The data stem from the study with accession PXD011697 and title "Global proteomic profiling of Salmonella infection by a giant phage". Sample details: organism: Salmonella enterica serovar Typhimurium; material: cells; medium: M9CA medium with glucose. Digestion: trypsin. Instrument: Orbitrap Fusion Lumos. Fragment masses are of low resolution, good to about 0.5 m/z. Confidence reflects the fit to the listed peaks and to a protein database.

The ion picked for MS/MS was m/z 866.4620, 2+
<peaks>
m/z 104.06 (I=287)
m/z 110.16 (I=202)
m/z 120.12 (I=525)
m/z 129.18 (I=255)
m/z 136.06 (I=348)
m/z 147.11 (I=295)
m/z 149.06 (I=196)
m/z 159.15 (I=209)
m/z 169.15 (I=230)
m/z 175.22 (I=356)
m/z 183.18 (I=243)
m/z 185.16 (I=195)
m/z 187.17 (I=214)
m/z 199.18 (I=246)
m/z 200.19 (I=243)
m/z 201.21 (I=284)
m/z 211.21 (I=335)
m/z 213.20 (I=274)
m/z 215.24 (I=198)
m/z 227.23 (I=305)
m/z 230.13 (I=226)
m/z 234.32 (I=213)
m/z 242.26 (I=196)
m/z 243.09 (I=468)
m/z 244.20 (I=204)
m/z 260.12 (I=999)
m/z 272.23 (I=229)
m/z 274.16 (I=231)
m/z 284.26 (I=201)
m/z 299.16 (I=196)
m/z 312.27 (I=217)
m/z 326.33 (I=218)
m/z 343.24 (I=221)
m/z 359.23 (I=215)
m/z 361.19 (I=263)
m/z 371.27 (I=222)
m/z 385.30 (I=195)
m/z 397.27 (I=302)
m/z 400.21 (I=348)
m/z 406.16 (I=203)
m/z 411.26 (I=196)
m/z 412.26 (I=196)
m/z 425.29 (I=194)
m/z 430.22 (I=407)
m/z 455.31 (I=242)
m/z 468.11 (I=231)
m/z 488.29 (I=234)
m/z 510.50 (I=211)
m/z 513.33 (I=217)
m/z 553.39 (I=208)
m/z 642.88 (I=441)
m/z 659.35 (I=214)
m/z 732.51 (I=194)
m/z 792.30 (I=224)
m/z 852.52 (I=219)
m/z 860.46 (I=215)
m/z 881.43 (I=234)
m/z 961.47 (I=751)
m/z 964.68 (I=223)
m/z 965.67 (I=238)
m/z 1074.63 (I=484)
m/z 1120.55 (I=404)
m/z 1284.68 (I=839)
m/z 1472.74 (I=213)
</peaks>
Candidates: {"MQTSPLLTQLMEALR": "99%"}
Mods: none
Error: +2.0 ppm
Matched intensity: 36%
Cleavages seen: 10 of 14
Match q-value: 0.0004
Residues whose order the peaks leave open: M1-Q2, P5-L6, L10-M11, A13-L14
Fragment assignments:
mz,ion
175.22,y(1)
242.26,b(2)-H2O
243.09,b(2)-NH3
260.12,b(2)
343.24,b(3)-H2O
359.23,y(3)
361.19,b(3)
430.22,b(4)-H2O
488.29,y(4)
642.88,y(11)^2
732.51,y(6)
860.46,y(7)
961.47,y(8)
1074.63,y(9)
1284.68,y(11)
1472.74,y(13)